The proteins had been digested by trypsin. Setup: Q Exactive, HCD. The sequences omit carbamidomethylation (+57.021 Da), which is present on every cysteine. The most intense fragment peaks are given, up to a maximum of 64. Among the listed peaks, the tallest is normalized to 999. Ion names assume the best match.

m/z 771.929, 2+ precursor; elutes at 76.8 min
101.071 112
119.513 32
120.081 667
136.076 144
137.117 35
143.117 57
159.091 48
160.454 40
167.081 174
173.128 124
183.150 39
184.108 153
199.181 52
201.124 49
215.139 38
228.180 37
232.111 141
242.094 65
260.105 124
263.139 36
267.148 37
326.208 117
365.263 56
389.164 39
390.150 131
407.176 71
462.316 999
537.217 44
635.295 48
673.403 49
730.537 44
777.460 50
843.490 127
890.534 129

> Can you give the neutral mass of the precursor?
Applying (m/z − 1.00728) × 2 yields 1541.843 Da.

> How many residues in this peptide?
Residues: 13.

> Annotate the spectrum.
365.26 y3+, 462.32 y4+, 777.46 y7+, 890.53 y8+, 260.11 b2+, 407.18 b3+, 137.12 y1-H2O+, 673.40 y6-NH3+, 242.09 b2-H2O+, 389.16 b3-H2O+, 390.15 b3-NH3+, 537.22 b4-NH3+, 635.30 b5-H2O+, 101.07 a1+, 232.11 a2+, 173.13 internal IS-CO, 201.12 internal IS, 120.08 F immonium

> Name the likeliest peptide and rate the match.
QMFFVISLDPPIK[Label:13C(6)15N(2)]
Match probability: 99%
Alternative assignments: n/a

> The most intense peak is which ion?
The peak at m/z 462.316 is the ion y4+, which here means the last 4 residues (PPIK), charge 1+.

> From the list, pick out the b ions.
b2 and b3.

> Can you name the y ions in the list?
y3, y4, y7 and y8.

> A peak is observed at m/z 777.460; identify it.
The identity of the m/z 777.460 peak is y7+: the last 7 residues (SLDPPIK), charge 1+.